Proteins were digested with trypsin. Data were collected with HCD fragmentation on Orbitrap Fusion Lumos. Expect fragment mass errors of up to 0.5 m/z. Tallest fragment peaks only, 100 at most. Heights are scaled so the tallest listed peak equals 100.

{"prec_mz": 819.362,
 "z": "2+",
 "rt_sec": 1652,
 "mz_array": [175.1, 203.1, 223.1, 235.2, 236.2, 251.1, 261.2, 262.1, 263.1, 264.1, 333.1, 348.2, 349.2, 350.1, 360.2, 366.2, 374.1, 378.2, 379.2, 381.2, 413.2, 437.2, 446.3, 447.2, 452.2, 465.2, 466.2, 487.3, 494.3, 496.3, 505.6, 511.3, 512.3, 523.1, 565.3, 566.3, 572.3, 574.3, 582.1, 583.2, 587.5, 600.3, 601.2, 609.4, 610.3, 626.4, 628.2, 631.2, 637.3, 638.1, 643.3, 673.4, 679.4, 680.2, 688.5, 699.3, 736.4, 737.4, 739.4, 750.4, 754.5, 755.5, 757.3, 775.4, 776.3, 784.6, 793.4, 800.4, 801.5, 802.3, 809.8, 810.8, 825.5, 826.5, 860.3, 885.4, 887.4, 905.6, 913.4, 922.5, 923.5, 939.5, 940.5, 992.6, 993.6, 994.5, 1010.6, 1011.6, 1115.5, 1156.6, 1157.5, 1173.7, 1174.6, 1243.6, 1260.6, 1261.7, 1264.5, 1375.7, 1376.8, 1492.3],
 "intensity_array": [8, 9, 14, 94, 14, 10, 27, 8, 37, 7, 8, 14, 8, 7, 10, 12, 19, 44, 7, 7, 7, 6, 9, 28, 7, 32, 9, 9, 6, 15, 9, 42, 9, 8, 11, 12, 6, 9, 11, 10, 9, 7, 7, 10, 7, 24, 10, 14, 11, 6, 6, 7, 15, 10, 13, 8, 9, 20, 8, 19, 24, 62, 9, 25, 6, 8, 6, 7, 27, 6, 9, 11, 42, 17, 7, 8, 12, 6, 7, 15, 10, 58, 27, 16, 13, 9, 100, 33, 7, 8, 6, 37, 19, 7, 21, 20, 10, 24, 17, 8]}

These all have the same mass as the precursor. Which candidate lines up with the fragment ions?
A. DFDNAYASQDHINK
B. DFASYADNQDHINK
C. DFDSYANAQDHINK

C
Matches among the b and y ions: 13 for A, 10 for B and 22 for C.

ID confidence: confident
Peak identities: y2 = 261.2 | y3 = 374.1 | y4 = 511.3 | y5 = 626.4 | y6 = 754.5 | y7 = 825.5 | y7^2+ = 413.2 | y8 = 939.5 | y9 = 1010.6 | y10 = 1173.7 | y10^2+ = 587.5 | y11 = 1260.6 | y12 = 1375.7 | y12^2+ = 688.5 | b2 = 263.1 | b3 = 378.2 | b4 = 465.2 | b5 = 628.2 | b6 = 699.3 | b11 = 1264.5 | y4-17 = 494.3 | y6-18 = 736.4 | y6-17 = 737.4 | y8-17 = 922.5 | y10-17 = 1156.6 | y11-17 = 1243.6 | b3-18 = 360.2 | b4-18 = 447.2 | a2 = 235.2 | a4 = 437.2 | a5 = 600.3 | b3 isotope = 379.2 | b4 isotope = 466.2 | y4 isotope = 512.3 | y7 isotope = 826.5 | y8-17 isotope = 923.5 | y8 isotope = 940.5 | y9 isotope = 1011.6 | y10-17 isotope = 1157.5 | y10 isotope = 1174.6 | y11 isotope = 1261.7 | y12 isotope = 1376.8